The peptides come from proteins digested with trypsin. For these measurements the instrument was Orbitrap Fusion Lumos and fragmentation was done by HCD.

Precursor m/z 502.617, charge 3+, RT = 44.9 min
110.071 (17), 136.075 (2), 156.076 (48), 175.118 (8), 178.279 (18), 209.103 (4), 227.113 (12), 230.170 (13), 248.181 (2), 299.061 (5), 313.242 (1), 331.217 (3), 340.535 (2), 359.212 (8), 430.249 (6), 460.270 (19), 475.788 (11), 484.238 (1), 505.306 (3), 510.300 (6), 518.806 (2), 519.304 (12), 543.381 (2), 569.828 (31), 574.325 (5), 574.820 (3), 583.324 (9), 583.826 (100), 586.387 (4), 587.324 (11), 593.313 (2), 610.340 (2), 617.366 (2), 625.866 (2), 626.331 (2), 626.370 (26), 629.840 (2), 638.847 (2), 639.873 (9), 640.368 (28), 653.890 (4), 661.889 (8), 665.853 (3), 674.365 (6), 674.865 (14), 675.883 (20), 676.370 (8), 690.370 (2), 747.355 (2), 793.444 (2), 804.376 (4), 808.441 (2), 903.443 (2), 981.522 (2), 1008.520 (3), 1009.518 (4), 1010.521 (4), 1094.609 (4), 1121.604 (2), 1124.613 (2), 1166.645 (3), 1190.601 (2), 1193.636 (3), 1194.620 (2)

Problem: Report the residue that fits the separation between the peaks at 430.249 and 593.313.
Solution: The step is 163.064; tyrosine (Y) has residue mass 163.063 and matches it.

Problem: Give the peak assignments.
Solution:
- b6^2, 583.826
- y1, 156.076
- b7^2, 640.368
- b8^2, 675.883
- imm H, 110.071
- intact tag, 230.170
- y2, 227.113
- b5^2, 519.304
- b4^2, 475.788
- b1, 359.212
- b5-18^2, 510.300
- b2, 430.249
- y2-18, 209.103
- b6-18^2, 574.820
- a1, 331.217
- b6, 1166.645
- b3, 593.313
- imm Y, 136.075

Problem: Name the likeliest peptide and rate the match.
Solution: [+229.1629]-EAYK[+229.1629]SEIAH
Certainty: high

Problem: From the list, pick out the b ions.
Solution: b1, b2, b3, b4, b5, b6, b7 and b8.

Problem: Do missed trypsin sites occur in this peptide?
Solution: 1 found, after K4.

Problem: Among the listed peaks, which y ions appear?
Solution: y1 and y2.